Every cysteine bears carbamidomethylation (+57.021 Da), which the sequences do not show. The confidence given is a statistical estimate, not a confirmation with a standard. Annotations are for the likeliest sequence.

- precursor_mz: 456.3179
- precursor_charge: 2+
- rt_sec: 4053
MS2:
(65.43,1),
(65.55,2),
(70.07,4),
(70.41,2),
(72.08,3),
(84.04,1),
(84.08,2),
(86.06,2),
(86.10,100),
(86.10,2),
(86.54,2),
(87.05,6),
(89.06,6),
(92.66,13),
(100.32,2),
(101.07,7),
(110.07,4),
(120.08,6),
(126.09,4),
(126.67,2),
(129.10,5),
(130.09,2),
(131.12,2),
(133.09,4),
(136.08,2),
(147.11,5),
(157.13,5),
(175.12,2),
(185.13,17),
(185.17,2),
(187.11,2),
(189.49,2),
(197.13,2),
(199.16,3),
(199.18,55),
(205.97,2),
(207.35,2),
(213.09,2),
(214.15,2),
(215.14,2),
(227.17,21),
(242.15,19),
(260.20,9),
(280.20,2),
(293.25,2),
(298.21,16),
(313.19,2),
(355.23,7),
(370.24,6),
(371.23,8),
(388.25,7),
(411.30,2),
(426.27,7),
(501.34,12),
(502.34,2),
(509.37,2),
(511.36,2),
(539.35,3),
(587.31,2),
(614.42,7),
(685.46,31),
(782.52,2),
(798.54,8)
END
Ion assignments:
147.11	y(1) +K
260.20	y(2) +L
388.25	y(3) +Q
501.34	y(4) +L
614.42	y(5) +L
685.46	y(6) +A
798.54	y(7) +L
227.17	b(2) +LL
298.21	b(3) +A
411.30	b(4) +L
129.10	y(1)-H2O
130.09	y(1)-NH3
370.24	y(3)-H2O
371.23	y(3)-NH3
280.20	b(3)-H2O
199.18	a(2)
157.13	int LA-CO
185.13	int LA
214.15	int LQ-CO
242.15	int LQ
355.23	int LLQ
426.27	int ALLQ
84.04	Imm-Q-NH3
84.08	Imm-K-NH3
86.10	Imm-L/I
101.07	Imm-Q
Call: LLALLQLK (prob. 0.99)
Molecular formula: C44H82N10O10; Precursor mass error: -0.3 ppm; Explained intensity: 78%; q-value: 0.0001; Protein: Complement C3 (C3, P01024); Residues: 1237-1244

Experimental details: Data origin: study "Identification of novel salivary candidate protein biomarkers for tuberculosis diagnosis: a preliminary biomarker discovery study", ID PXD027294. Organism(s): Homo sapiens. Experimental condition: material: saliva. Proteins were cut into peptides with trypsin. Which instrument and fragmentation? Q Exactive and HCD.